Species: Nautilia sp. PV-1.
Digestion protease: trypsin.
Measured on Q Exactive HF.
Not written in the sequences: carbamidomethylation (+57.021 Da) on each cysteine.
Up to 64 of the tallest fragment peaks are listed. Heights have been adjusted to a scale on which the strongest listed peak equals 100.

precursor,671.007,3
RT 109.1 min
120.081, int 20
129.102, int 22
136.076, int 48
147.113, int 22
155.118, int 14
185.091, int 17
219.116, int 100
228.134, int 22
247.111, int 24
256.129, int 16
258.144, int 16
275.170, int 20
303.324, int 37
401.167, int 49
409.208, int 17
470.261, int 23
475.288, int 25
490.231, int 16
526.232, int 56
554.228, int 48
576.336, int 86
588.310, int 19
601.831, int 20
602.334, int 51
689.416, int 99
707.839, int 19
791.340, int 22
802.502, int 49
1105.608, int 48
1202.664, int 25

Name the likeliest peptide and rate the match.
M(ox)VSGYPGTPSSEILTTVQK
Estimated probability: 99%

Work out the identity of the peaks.
147.113 -> y1 | 275.170 -> y2 | 475.288 -> y4 | 576.336 -> y5 | 689.416 -> y6 | 802.502 -> y7 | 1105.608 -> y10 | 1202.664 -> y11 | 601.831 -> y11^2+ | 247.111 -> b2 | 554.228 -> b5 | 129.102 -> y1-H2O | 258.144 -> y2-NH3 | 490.231 -> b5-CH4SO | 791.340 -> b8-H2O | 219.116 -> a2 | 526.232 -> a5 | 185.091 -> internal PS | 228.134 -> internal VQ | 256.129 -> internal PGT | 401.167 -> internal PSSE | 136.076 -> imm Y

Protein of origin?
Indolepyruvate oxidoreductase subunit IorA (NAMH_0992, B9L9T4, Nautilia profundicola), residues 22 to 40.

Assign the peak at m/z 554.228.
The ion at m/z 554.228 is b5, corresponding to the first 5 residues (MVSGY), charge 1+.